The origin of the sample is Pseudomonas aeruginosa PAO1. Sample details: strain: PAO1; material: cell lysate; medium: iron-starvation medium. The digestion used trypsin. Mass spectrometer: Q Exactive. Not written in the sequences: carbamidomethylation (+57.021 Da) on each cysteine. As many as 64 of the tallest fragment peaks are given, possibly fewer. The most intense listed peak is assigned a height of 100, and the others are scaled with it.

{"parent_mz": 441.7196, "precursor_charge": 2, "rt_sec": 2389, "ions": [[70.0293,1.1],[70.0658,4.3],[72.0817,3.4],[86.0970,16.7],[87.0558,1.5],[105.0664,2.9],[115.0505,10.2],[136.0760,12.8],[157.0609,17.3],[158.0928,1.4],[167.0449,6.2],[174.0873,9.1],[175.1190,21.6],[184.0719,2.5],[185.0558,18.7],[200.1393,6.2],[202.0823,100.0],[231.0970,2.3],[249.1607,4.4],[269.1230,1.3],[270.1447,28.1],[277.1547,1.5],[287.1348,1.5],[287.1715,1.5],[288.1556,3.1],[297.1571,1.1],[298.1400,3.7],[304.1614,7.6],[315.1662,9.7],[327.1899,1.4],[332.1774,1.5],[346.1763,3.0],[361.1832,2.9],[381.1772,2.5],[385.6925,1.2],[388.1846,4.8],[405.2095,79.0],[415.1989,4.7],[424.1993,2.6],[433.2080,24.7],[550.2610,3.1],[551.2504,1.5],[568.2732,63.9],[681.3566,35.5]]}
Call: SNLYTER
Estimated confidence: 99%
Formula: C37H59N11O14; Calculated mass: 881.4243 Da; Mass error: +0.4 ppm; Bonds covered: 5 of 6; From protein: Ferredoxin--NADP reductase (fpr, Q9HYK7); Location: 2-8; Taxon: Pseudomonas aeruginosa; Observed mass: 881.425 Da; Order taken from the database: S1-N2
Peak labels:
ion	m/z
y1	175.1190
y2	304.1614
y3	405.2095
y4	568.2732
y5	681.3566
b2	202.0823
b3	315.1662
y1-17	158.0928
y2-17	287.1348
y3-17	388.1846
y4-18	550.2610
y4-17	551.2504
y5-18^2+	332.1774
b2-18	184.0719
b2-17	185.0558
b3-18	297.1571
b3-17	298.1400
a2	174.0873
a3	287.1715
precursor-17^2+	433.2080
internal TE	231.0970
internal LY-28	249.1607
internal LY	277.1547
imm. L/I	86.0970
imm. N	87.0558
imm. Y	136.0760